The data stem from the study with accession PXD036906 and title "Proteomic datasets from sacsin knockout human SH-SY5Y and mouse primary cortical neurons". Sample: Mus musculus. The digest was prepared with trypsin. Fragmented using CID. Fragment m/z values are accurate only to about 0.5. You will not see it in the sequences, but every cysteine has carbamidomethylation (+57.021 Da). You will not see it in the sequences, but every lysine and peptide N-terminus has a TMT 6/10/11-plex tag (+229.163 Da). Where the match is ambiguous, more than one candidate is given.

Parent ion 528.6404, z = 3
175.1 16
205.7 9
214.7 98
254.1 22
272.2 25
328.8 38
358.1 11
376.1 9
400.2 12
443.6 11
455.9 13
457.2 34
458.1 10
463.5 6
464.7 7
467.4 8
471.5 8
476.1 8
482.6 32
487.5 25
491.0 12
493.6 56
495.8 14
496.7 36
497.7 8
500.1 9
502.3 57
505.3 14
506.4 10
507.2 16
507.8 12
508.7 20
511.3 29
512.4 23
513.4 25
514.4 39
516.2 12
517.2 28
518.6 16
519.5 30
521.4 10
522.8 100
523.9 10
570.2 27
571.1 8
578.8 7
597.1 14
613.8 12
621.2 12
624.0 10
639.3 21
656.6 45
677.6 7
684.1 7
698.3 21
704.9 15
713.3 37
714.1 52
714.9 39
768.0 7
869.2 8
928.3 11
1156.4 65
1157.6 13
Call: QVLQTELDRPR, high
Modified residues: only the fixed ones; Formula: C65[13C]4H119N20[15N]O21; Matched intensity: 44%; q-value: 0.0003; Protein: Microtubule cross-linking factor 2 (Mtcl2, E1U8D0); Location: 344-354; Taxon: Mus musculus
What each peak is: {"y1": 175.1, "y3^2+": 214.7, "y2-H2O": 254.1, "y2 or y4^2+": 272.2, "y5^2+": 328.8, "b1": 358.1, "b5^2+": 400.2, "y7^2+": 443.6, "b6-H2O^2+": 455.9, "b2": 457.2, "b2 isotope": 458.1, "b6^2+": 464.7, "y8^2+": 507.8, "b7^2+": 521.4, "parent-H2O^3+": 522.8, "b3": 570.2, "b3 isotope": 571.1, "b8^2+": 578.8, "y10^2+": 613.8, "b9^2+": 656.6, "b4": 698.3, "b6": 928.3, "b8": 1156.4, "b8 isotope": 1157.6}